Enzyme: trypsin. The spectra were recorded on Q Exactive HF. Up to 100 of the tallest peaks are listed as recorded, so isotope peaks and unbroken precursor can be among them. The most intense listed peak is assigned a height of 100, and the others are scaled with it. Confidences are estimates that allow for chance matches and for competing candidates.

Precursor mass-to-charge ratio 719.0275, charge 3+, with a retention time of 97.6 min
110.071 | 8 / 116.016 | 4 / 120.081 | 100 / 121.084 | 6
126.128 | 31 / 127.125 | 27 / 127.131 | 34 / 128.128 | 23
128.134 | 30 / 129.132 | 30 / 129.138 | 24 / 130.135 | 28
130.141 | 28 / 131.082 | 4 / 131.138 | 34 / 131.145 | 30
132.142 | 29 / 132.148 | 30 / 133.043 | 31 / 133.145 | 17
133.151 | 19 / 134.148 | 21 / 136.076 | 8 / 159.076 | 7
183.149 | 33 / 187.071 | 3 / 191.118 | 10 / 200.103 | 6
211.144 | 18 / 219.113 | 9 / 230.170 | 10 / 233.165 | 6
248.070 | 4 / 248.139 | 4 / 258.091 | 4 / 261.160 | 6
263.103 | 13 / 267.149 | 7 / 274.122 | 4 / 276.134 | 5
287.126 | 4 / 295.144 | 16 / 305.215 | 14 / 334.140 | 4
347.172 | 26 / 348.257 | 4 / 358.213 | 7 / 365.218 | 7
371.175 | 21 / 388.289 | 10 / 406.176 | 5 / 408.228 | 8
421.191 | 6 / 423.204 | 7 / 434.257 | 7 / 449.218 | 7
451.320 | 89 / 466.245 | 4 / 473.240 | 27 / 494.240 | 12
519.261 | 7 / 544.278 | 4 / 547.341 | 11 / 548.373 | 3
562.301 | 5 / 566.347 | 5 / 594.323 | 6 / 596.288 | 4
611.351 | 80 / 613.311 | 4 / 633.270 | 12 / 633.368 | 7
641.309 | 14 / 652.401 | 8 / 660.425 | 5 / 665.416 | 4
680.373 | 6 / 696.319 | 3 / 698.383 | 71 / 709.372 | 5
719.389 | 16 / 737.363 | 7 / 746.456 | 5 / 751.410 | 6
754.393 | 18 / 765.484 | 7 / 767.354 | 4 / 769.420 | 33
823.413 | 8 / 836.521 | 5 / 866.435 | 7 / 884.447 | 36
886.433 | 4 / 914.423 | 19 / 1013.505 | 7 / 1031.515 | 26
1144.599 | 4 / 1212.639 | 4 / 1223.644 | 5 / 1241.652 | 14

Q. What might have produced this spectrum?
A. FAQFFLC(cam)PLFDASC(cam)K(tmtpro)
Estimated probability: 99%

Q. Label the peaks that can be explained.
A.
m/z 120.081: imm. F
m/z 121.084: imm. F M+1
m/z 126.128: tag reporter
m/z 127.125: tag reporter
m/z 127.131: tag reporter
m/z 128.128: tag reporter
m/z 128.134: tag reporter
m/z 129.132: tag reporter
m/z 129.138: tag reporter
m/z 130.135: tag reporter
m/z 130.141: tag reporter
m/z 131.082: int AS-CO
m/z 131.138: tag reporter
m/z 131.145: tag reporter
m/z 132.142: tag reporter
m/z 132.148: tag reporter
m/z 133.043: imm. C(cam)
m/z 133.145: tag reporter
m/z 133.151: tag reporter
m/z 134.148: tag reporter
m/z 159.076: int AS
m/z 183.149: int PL-CO
m/z 187.071: int DA
m/z 191.118: a2
m/z 200.103: int AQ
m/z 211.144: int PL
m/z 219.113: b2
m/z 233.165: int FL-CO
m/z 248.070: int SC(cam)
m/z 248.139: int QF-CO
m/z 258.091: int C(cam)P
m/z 261.160: int FL
m/z 263.103: int FD
m/z 267.149: int FF-CO
m/z 274.122: int LC(cam)
m/z 276.134: int QF
m/z 295.144: int FF
m/z 305.215: whole tag
m/z 334.140: int FDA
m/z 347.172: b3
m/z 358.213: int PLF
m/z 371.175: int LC(cam)P
m/z 408.228: int FFL
m/z 421.191: int FLC(cam)
m/z 423.204: int QFF
m/z 451.320: y1
m/z 466.245: a4
m/z 473.240: int PLFD
m/z 494.240: b4
m/z 544.278: int PLFDA
m/z 594.323: y2-NH3
m/z 611.351: y2
m/z 613.311: a5
m/z 641.309: b5
m/z 680.373: y3-H2O
m/z 698.383: y3
m/z 737.363: b6-NH3
m/z 751.410: y4-H2O
m/z 754.393: b6
m/z 769.420: y4
m/z 866.435: y5-H2O
m/z 884.447: y5
m/z 886.433: a7
m/z 914.423: b7
m/z 1013.505: y6-H2O
m/z 1031.515: y6
m/z 1144.599: y7
m/z 1223.644: y8-H2O
m/z 1241.652: y8

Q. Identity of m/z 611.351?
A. m/z 611.351: y2, the last 2 residues (CK), charge 1+.

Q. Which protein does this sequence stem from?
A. Insulin-degrading enzyme (Ide, P35559), residues 165 to 179.

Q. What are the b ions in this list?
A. b2, b3, b4, b5, b6 and b7.